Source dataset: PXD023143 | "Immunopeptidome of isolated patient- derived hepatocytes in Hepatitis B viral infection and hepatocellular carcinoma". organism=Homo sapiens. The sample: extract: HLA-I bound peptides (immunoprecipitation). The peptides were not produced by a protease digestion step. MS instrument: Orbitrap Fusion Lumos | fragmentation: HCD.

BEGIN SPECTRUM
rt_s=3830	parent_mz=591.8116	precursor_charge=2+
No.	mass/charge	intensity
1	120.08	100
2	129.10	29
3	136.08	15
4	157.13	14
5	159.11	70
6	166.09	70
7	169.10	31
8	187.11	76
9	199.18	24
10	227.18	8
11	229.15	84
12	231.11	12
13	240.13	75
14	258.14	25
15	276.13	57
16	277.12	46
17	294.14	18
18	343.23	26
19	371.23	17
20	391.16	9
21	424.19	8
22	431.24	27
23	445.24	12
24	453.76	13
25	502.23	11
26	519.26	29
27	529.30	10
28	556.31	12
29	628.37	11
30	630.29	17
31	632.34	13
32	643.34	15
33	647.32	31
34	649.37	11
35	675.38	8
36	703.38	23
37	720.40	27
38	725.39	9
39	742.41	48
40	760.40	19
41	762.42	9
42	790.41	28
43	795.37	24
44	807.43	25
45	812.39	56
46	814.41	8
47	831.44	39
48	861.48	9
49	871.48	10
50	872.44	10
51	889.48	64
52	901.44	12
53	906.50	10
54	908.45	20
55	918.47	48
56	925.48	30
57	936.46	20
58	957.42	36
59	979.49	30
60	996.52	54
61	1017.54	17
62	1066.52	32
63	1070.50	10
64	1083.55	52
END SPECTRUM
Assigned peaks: 120.08 immonium F; 159.11 a2; 166.09 y1; 169.10 b2-H2O; 187.11 b2; 240.13 b3-H2O; 258.14 b3; 276.13 y2-H2O; 277.12 y2-NH3; 294.14 y2; 343.23 a4; 371.23 b4; 391.16 ENF internal; 424.19 y3-NH3; 445.24 b8 2+; 519.26 KENF internal; 628.37 b6; 725.39 b7-NH3; 742.41 b7; 795.37 y6-NH3; 812.39 y6; 861.48 a8; 872.44 b8-NH3; 889.48 b8; 908.45 y7-NH3; 925.48 y7; 979.49 y8-NH3; 996.52 y8; 1017.54 b9; 1066.52 y9-NH3; 1083.55 y9
Candidate sequences:
#1 VSAIKENFQF: very high
PTMs: none | Theoretical neutral mass: 1181.6081 Da | Explained intensity: 63% | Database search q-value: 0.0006 | Protein: Protein mono-ADP-ribosyltransferase PARP14 (PARP14, Q460N5)